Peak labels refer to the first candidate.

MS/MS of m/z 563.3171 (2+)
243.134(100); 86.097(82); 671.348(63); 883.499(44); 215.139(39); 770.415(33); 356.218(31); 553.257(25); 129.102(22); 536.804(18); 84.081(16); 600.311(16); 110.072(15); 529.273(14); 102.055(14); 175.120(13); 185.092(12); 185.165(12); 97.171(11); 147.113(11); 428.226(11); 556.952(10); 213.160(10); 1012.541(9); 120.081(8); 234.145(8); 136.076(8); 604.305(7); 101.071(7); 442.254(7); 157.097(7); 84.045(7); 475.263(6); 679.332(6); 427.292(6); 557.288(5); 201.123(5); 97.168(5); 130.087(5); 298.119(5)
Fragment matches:
  147.113 y1 +K
  234.145 y2 +S
  428.226 y4 +GH
  529.273 y5 +T
  600.311 y6 +A
  671.348 y7 +A
  770.415 y8 +V
  883.499 y9 +L
  442.254 y9++
  1012.541 y10 +E
  243.134 b2 +IE
  356.218 b3 +L
  129.102 y1-H2O
  130.087 y1-NH3
  215.139 a2
  185.165 internal LV-CO
  213.160 internal LV
  84.045 immonium E-H2O
  84.081 immonium K-NH3
  86.097 immonium L/I
  102.055 immonium E
  110.072 immonium H
Putative IDs:
1. IELVAATGHSK (confident)
Theoretical neutral mass: 1124.6190 Da; Precursor mass error: +0.6 ppm; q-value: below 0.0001; Protein's organism: Drosophila melanogaster; Precursor neutral mass: 1124.620 Da

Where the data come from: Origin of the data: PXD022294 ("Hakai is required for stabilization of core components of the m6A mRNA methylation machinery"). The sample under study is from Drosophila melanogaster. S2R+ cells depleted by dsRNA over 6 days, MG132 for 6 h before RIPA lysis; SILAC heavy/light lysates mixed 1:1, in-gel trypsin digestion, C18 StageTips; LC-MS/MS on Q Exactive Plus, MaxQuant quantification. Conditions of this sample: strain: S2R+; material: cells; genotype: control knockdown (lacZ dsRNA). Proteolytic enzyme: trypsin. Precursors were fragmented using HCD; instrument: Q Exactive Plus.